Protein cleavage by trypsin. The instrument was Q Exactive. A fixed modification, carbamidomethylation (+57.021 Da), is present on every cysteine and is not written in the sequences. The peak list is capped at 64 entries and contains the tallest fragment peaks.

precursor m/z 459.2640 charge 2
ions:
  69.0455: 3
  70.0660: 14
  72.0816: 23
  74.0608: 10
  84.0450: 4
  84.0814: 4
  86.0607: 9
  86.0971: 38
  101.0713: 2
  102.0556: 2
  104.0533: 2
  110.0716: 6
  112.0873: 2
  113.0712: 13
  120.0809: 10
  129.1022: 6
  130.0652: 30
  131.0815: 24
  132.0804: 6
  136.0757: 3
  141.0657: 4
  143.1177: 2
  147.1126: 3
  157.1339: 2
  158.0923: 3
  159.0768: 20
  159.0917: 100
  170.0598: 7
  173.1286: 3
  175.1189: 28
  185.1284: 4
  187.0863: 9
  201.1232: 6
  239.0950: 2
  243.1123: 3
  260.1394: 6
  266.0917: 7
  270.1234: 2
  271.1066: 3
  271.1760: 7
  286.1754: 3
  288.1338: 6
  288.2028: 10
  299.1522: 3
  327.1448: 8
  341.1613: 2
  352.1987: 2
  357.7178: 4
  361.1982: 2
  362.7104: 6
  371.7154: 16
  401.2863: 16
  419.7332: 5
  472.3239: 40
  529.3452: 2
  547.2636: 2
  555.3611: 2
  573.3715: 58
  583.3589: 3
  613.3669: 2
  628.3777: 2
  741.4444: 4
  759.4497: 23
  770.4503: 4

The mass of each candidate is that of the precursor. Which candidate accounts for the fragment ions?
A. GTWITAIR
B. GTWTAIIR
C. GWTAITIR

Final answer: B, GTWTAIIR. Compare the matched b and y ions: 5 for A, 7 for B and 3 for C.

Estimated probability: 0.99
Fragment annotation: imm. W 159.0917, y5 573.3715, y4 472.3239, imm. L/I 86.0971, y1 175.1189, a2 131.0815, y6 759.4497, b2 159.0768, y3 401.2863, y6-NH3++ 371.7154, y2 288.2028, imm. T 74.0608, b3-H2O 327.1448, y2-NH3 271.1760, int(TW-CO) 260.1394, int(TW) 288.1338, b2-H2O 141.0657, int(AI) 185.1284, y6-H2O 741.4444, y1-NH3 158.0923, int(TAI) 286.1754, int(TW-H2O) 270.1234, y5-H2O 555.3611, int(AI-CO) 157.1339, imm. R-NH3 112.0873